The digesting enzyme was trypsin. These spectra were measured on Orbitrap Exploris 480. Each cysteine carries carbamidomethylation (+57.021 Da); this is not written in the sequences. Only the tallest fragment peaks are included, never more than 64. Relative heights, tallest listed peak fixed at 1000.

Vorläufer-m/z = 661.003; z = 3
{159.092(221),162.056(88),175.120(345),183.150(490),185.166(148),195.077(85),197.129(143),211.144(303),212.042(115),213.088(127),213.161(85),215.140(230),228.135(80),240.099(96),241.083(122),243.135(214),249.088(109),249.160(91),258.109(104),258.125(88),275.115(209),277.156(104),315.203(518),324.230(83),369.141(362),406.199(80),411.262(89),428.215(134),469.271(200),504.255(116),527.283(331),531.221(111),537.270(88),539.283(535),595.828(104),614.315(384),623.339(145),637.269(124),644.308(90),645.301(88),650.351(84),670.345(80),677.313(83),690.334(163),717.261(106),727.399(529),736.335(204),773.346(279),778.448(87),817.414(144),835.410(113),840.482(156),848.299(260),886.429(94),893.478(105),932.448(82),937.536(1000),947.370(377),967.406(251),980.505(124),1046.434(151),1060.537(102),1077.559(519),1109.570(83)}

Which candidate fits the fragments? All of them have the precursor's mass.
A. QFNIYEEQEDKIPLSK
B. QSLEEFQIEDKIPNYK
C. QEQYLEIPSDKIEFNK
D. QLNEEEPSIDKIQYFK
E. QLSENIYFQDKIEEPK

Candidate C: QEQYLEIPSDKIEFNK. Ion types: b and y; matched: 0 for A, 0 for B, 9 for C, 0 for D and 0 for E.

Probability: 99%
Peaks accounted for: 539.283: y9++ | 1077.559: y9 | 369.141: b3-NH3 | 773.346: b6-H2O | 428.215: PSDK internal | 980.505: y8 | 241.083: b2-NH3 | 531.221: b4-H2O | 893.478: y7 | 258.109: b2 | 595.828: y10++ | 1060.537: y9-NH3 | 240.099: b2-H2O | 886.429: b7-H2O | 644.308: b5-H2O | 537.270: y4 | 778.448: y6 | 650.351: y5 | 406.199: YLE internal | 670.345: PSDKIE internal